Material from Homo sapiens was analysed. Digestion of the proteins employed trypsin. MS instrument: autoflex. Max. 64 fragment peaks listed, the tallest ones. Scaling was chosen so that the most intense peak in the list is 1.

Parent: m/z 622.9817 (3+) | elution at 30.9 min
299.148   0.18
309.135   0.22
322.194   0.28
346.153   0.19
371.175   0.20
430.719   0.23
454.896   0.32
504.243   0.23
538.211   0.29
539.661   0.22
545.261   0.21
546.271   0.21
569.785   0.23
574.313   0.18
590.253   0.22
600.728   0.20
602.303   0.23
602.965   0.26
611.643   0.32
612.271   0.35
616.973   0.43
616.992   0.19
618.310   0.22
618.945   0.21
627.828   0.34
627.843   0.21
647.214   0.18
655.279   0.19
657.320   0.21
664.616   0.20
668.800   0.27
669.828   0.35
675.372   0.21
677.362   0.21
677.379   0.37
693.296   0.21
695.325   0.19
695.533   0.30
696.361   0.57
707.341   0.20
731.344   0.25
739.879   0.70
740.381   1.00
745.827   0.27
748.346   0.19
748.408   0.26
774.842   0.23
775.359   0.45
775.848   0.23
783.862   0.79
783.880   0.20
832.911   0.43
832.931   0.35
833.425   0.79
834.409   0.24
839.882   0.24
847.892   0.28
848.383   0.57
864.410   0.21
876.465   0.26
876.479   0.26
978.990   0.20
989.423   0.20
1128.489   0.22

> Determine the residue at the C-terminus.
Arginine [R].

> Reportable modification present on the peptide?
The answer is no.

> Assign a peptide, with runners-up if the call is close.
1. TTWSHHLQQANIQFR	99%

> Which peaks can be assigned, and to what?
322.194	y2+
677.379	y5+
748.408	y6+
876.465	y7+
627.843	y10++
696.361	y11++
739.879	y12++
832.931	y13++
371.175	b3-H2O+
616.973	p-H2O+++
740.381	y12++ M+1